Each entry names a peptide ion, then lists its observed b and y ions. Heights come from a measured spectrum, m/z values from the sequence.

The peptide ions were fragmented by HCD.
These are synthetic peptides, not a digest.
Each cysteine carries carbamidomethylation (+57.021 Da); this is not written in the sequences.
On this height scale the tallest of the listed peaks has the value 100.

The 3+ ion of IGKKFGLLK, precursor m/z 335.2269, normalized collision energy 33
(147.113 100.0%) <y1+>
(171.113 12.0%) <b2+>
(260.197 44.0%) <y2+>
(299.208 4.0%) <b3+>
(353.237 2.0%) <y6++>
(373.281 7.0%) <y3+>
(417.284 6.0%) <y7++>
(427.303 2.0%) <b4+>
(430.302 31.0%) <y4+>
(445.795 14.0%) <y8++>
(574.371 7.0%) <b5+>
(577.371 52.0%) <y5+>
(631.393 21.0%) <b6+>
(705.466 54.0%) <y6+>
(744.477 10.0%) <b7+>

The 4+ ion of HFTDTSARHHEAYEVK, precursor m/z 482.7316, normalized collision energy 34
(147.113 100.0%) <y1+>
(246.181 63.0%) <y2+>
(285.135 70.0%) <b2+>
(386.182 8.0%) <b3+>
(397.520 18.0%) <b10+++>
(438.217 27.0%) <y7++>
(440.534 84.0%) <b11+++>
(458.717 26.0%) <b8++>
(464.213 62.0%) <b12+++>
(476.572 28.0%) <y12+++>
(501.209 52.0%) <b4+>
(518.568 15.0%) <b13+++>
(527.247 66.0%) <b9++>
(538.287 16.0%) <y4+>
(561.582 40.0%) <b14+++>
(595.776 30.0%) <b10++>
(609.324 32.0%) <y5+>
(620.315 10.0%) <y10++>
(660.297 17.0%) <b11++>
(663.831 13.0%) <y11++>
(695.816 32.0%) <b12++>
(738.367 17.0%) <y6+>
(771.868 16.0%) <y13++>
(777.348 11.0%) <b13++>
(822.392 11.0%) <y14++>
(841.869 9.0%) <b14++>
(916.427 14.0%) <b8+>
(1053.486 8.0%) <b9+>

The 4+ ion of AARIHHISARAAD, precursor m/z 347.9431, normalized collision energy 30
(134.045 29.0%) <y1+>
(143.081 2.0%) <b2+>
(205.082 3.0%) <y2+>
(229.466 1.0%) <b6+++>
(275.166 4.0%) <b5++>
(296.172 3.0%) <b8+++>
(299.183 10.0%) <b3+>
(343.696 43.0%) <b6++>
(371.884 73.0%) <b10+++>
(395.564 24.0%) <b11+++>
(400.238 7.0%) <b7++>
(412.267 4.0%) <b4+>
(419.243 11.0%) <b12+++>
(420.720 4.0%) <y8++>
(432.220 6.0%) <y4+>
(439.909 7.0%) <y12+++>
(443.754 3.0%) <b8++>
(489.249 2.0%) <y9++>
(503.257 14.0%) <y5+>
(549.326 100.0%) <b5+>
(590.289 42.0%) <y6+>
(592.842 2.0%) <b11++>
(686.385 13.0%) <b6+>
(703.373 14.0%) <y7+>

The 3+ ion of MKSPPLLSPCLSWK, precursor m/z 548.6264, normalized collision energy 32
(147.113 12.0%) <y1+>
(222.617 2.0%) <b4++>
(260.143 8.0%) <b2+>
(271.144 8.0%) <b5++>
(327.686 8.0%) <b6++>
(333.192 12.0%) <y2+>
(347.175 7.0%) <b3+>
(384.228 6.0%) <b7++>
(395.699 100.0%) <y6++>
(420.224 24.0%) <y3+>
(427.744 4.0%) <b8++>
(439.215 20.0%) <y7++>
(444.228 8.0%) <b4+>
(533.308 22.0%) <y4+>
(541.280 6.0%) <b5+>
(600.826 1.0%) <y10++>
(649.352 6.0%) <y11++>
(654.364 52.0%) <b6+>
(693.339 28.0%) <y5+>
(767.448 14.0%) <b7+>
(790.392 98.0%) <y6+>
(854.480 5.0%) <b8+>
(877.424 50.0%) <y7+>
(990.508 13.0%) <y8+>
(1103.592 1.0%) <y9+>
(1200.645 2.0%) <y10+>

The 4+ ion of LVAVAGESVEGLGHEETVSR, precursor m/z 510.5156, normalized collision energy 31
(175.119 14.6%) <y1+>
(213.160 66.7%) <b2+>
(262.151 25.0%) <y2+>
(284.197 43.8%) <b3+>
(361.219 4.2%) <y3+>
(383.265 22.9%) <b4+>
(429.209 22.9%) <y7++>
(454.302 18.8%) <b5+>
(457.720 27.1%) <y8++>
(462.267 8.3%) <y4+>
(514.262 10.4%) <y9++>
(542.773 93.8%) <y10++>
(591.310 12.5%) <y5+>
(607.294 100.0%) <y11++>
(640.366 20.8%) <b7+>
(656.828 22.9%) <y12++>
(700.344 35.4%) <y13++>
(720.352 31.2%) <y6+>
(727.398 25.0%) <b8+>
(764.866 4.2%) <y14++>
(793.376 16.7%) <y15++>
(828.895 27.1%) <y16++>
(857.411 10.4%) <y7+>
(914.433 18.8%) <y8+>
(1084.538 6.2%) <y10+>

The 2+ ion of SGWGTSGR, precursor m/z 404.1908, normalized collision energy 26
(145.061 6.0%) <b2+>
(175.119 3.0%) <y1+>
(232.140 2.0%) <y2+>
(319.172 7.0%) <y3+>
(331.140 5.0%) <b3+>
(332.164 6.0%) <y6++>
(388.162 4.0%) <b4+>
(420.220 15.0%) <y4+>
(477.242 100.0%) <y5+>
(663.321 15.0%) <y6+>
(720.342 5.0%) <y7+>